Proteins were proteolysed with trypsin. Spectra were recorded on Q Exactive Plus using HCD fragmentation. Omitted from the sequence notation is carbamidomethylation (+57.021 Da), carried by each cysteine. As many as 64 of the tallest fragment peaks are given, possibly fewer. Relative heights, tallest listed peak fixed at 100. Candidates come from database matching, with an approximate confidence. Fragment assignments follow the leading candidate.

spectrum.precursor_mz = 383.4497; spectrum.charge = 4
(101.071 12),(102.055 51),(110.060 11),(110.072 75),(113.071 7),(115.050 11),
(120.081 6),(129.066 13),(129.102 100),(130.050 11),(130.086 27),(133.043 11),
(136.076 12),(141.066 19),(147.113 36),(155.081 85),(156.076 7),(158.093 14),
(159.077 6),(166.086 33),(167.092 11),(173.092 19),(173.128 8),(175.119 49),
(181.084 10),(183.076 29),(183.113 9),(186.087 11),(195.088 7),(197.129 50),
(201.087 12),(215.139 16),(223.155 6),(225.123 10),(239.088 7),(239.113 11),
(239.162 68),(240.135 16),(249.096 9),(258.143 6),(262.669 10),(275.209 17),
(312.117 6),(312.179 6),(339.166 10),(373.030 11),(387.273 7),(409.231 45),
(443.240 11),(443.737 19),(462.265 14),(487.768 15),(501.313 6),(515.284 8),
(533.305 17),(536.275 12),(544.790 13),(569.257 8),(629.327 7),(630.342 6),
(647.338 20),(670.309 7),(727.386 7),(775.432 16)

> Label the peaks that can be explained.
147.113 -> y1, 275.209 -> y2, 647.338 -> y5, 775.432 -> y6, 487.768 -> y8^2, 544.790 -> y9^2, 201.087 -> b2, 129.102 -> y1-H2O, 130.086 -> y1-NH3, 515.284 -> y4-NH3, 258.143 -> y4-NH3^2, 629.327 -> y5-H2O, 443.240 -> y7-H2O^2, 443.737 -> y7-NH3^2, 536.275 -> y9-NH3^2, 183.076 -> b2-H2O, 312.117 -> b3-H2O, 102.055 -> a1, 173.092 -> a2, 101.071 -> imm. Q

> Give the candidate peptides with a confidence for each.
EAELNAQKDQEKK [confident]